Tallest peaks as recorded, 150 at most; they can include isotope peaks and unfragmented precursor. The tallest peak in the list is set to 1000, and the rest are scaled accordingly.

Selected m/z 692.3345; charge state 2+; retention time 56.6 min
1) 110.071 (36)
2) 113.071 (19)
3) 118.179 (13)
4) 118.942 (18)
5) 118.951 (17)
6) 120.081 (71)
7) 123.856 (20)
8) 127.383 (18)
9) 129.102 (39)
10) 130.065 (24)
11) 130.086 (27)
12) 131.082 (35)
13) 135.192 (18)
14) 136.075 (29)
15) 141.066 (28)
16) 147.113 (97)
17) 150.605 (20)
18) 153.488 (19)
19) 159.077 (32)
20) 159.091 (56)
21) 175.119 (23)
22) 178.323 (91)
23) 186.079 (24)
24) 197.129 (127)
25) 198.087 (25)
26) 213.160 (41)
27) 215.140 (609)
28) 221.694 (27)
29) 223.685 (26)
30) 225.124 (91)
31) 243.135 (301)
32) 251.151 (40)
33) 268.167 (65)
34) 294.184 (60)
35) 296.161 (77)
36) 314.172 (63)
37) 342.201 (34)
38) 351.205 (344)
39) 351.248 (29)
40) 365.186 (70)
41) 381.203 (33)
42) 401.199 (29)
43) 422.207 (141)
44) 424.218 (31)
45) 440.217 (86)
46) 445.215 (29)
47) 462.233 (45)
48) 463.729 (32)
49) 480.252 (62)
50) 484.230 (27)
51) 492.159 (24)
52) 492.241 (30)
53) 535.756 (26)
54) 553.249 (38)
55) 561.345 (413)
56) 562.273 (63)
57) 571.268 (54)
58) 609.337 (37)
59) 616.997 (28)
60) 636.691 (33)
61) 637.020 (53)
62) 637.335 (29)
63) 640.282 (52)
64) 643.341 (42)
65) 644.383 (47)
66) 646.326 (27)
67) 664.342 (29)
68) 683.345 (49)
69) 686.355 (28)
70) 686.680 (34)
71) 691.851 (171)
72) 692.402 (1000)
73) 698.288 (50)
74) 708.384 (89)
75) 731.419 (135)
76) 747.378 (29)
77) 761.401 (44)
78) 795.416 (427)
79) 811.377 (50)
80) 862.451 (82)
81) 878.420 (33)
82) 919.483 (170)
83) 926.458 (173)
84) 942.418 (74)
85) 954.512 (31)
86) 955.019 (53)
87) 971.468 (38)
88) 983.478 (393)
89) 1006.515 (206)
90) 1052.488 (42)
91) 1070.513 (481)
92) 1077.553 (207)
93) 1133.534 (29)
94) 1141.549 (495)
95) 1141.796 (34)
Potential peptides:
1. ELASGMSM(ox)PIGFK (99%)
Mods: oxidation on M8 | Elemental formula: C60H98N14O19S2 | Precursor error: -2.1 ppm | Bond coverage: 10 of 12 | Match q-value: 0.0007 | Residues the ladder does not order: E1-L2, P9-I10
Annotated peaks:
ion	m/z
y1	147.113
y2	294.184
y3	351.205
y5	561.345
y6	708.384
y7	795.416
y8	926.458
y8++	463.729
y9	983.478
y9++	492.241
y10	1070.513
y10++	535.756
y11	1141.549
y11++	571.268
b2	243.135
b3	314.172
b4	401.199
y1-H2O	129.102
y1-NH3	130.086
y6-CH4SO	644.383
y7-CH4SO	731.419
y8-CH4SO	862.451
y9-CH4SO	919.483
y10-CH4SO	1006.515
y10-H2O	1052.488
y11-CH4SO	1077.553
y11-H2O++	562.273
b2-H2O	225.124
b3-H2O	296.161
b5-H2O	440.217
a2	215.140
precursor-H2O++	683.345
internal-AS-CO	131.082
internal-AS-H2O	141.066
internal-AS	159.077
internal-PIG	268.167
internal-SM(ox)PI	445.215
Imm-F	120.081

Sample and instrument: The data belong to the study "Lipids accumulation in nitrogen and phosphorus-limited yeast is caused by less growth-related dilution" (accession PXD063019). The study's record names Yarrowia lipolytica and Rhodotorula toruloides. Sample conditions: strain: IFO0880; material: cells; method: label-free data-dependent acquisition, Orbitrap Fusion Lumos. Digestion was done with trypsin. Peptides were fragmented with HCD.